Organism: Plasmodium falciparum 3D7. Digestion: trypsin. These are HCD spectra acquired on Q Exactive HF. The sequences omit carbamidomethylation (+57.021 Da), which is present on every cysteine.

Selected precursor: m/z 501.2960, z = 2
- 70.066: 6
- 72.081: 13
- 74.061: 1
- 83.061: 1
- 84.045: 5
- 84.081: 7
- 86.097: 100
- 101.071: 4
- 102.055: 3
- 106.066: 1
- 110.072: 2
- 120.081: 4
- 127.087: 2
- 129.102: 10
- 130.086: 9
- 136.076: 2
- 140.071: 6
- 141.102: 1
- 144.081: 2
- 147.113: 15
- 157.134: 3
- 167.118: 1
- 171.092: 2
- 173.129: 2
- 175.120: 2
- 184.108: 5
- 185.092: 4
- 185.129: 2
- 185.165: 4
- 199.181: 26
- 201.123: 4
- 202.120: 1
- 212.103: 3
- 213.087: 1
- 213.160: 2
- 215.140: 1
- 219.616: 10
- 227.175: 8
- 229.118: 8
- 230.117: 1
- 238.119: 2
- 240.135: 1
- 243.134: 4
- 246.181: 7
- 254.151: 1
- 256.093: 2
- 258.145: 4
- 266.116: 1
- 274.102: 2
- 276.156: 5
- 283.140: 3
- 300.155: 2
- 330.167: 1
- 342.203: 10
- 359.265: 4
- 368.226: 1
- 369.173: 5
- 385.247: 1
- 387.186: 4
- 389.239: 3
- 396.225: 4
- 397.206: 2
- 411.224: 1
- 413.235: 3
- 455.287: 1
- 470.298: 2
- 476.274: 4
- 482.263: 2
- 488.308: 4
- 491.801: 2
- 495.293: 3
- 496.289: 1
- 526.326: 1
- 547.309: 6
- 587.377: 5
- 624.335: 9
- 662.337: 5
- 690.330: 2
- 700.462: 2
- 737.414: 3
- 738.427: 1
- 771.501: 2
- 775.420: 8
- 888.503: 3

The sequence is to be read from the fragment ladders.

At charge 2+, a precursor m/z of 501.2960 gives a neutral mass of 1000.577 Da.

We read the y series from the C-terminus, starting from water plus a proton (19.018):
y1 147.113: +128.095 = K
y2 276.156: +129.043 = E
y3 389.239: +113.083 = L/I
y4 476.274: +87.035 = S
y5 547.309: +71.035 = A
y6 662.337: +115.028 = D
y7 775.420: +113.083 = L/I
y8 888.503: +113.083 = L/I
From the last y ion up to MH+: 113.08 = L/I

b series, read from the N-terminus, starting from a proton (1.007):
b2 227.175: +226.168 = tentatively L/I + L/I
b4 455.287: +228.112 = maybe D + L/I, or E + V, or M + P; order not shown
b5 526.326: +71.039 = A

For the matched peptide, ILLDASLEK, the calculated mass is 1000.580 Da. These steps cannot tell L from I.

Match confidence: 99%
Peak labels: 86.097 is immonium L/I; 199.181 is a2; 147.113 is y1; 129.102 is y1-H2O; 342.203 is int. LLD; 130.086 is y1-NH3; 775.420 is y7; 227.175 is b2; 229.118 is int. LD; 84.081 is immonium K-NH3; 547.309 is y5; 84.045 is immonium E-H2O; 662.337 is y6; 276.156 is y2; 243.134 is int. LE; 201.123 is int. SL; 258.145 is y2-H2O; 387.186 is int. LDAS; 476.274 is y4; 389.239 is y3; 888.503 is y8; 102.055 is immonium E; 300.155 is int. LDA; 274.102 is int. DAS; 256.093 is int. DAS-H2O; 173.129 is int. SL-CO; 215.140 is int. LE-CO; 330.167 is int. SLE; 526.326 is b5; 455.287 is b4